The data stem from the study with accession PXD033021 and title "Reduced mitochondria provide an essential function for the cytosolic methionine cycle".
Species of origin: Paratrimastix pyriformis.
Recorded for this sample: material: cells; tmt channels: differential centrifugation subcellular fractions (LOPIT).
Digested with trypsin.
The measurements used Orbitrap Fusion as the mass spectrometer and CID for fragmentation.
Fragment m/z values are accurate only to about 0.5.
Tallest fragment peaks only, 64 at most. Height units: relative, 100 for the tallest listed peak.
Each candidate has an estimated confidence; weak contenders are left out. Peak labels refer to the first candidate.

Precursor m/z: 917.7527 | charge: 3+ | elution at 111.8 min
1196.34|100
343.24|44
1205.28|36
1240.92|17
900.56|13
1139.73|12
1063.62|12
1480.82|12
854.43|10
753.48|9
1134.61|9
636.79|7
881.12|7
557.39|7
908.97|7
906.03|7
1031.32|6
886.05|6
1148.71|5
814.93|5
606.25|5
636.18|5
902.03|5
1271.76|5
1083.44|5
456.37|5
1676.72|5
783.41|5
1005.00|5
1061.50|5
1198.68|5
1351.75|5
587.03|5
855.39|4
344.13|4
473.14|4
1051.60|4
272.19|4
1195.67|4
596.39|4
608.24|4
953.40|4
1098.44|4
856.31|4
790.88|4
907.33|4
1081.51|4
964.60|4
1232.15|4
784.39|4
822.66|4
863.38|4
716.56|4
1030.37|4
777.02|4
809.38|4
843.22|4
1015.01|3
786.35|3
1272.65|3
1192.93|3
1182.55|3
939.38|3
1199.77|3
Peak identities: 272.19 y2 +PR | 343.24 y3 +A | 557.39 y5 +TI | 1271.76 y12 | 809.38 y15++ +GC(cam)E | 907.33 b5 | 964.60 b6 +G | 1063.62 b7 +V | 1134.61 b8 +A | 1351.75 b10 +GC(cam) | 1480.82 b11 +E | 1005.00 b16++ | 1148.71 b19++ +DAT | 1205.28 b20++ +I | 1240.92 b21++ +A | 1196.34 b20-H2O++ | 1139.73 y21++ or b19-H2O++ | 1272.65 y12 iso1
Peptide candidates:
* (tmt)-EDIC(cam)C(cam)GVAGC(cam)EPC(cam)SALDATIAPR (prob. 99%)
Theoretical neutral mass: 2750.2335 Da
Precursor error: +1.0 ppm
Cleavages seen: 11 of 22
Source protein: Exosome complex exonuclease RRP44 (PAPYR_4419, A0ABQ8ULG3)
Organism: Paratrimastix pyriformis
Observed mass: 2750.236 Da
Residues the ladder does not order: E1-C5, G9-C10, P12-L16, D17-A18, P22-R23